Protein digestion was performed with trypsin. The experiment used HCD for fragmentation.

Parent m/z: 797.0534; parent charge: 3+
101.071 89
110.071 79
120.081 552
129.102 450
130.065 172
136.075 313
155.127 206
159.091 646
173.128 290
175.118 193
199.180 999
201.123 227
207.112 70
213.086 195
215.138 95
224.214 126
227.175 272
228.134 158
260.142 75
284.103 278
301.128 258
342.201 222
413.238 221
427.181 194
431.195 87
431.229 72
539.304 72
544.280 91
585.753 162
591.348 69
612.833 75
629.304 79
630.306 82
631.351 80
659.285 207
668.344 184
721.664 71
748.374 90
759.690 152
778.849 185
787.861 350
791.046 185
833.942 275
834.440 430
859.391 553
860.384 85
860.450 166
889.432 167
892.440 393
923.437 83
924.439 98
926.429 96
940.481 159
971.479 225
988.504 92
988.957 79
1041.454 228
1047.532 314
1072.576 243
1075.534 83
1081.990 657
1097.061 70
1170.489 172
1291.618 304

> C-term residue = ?
Arginine (R).

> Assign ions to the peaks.
- y1 +R, 175.118
- y4 +LNH, 539.304
- y5 +E, 668.344
- y7 +EE, 926.429
- y8 +D, 1041.454
- y9 +E, 1170.489
- y9++, 585.753
- y10++ +F, 659.285
- y14++, 859.391
- y15++ +K, 923.437
- y16++ +M, 988.957
- y18++ +DA, 1081.990
- y18+++, 721.664
- b2 +LI, 227.175
- b3 +D, 342.201
- b4 +A, 413.238
- b5 +M, 544.280
- b10, 1072.576
- a2, 199.180
- precursor-H2O+++, 791.046
- int(LN), 228.134
- int(MK), 260.142
- int(IDAM), 431.195
- immonium H, 110.071
- immonium F, 120.081

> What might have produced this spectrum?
{"LIDAMKPFGVFEDEEELNHR": 0.99}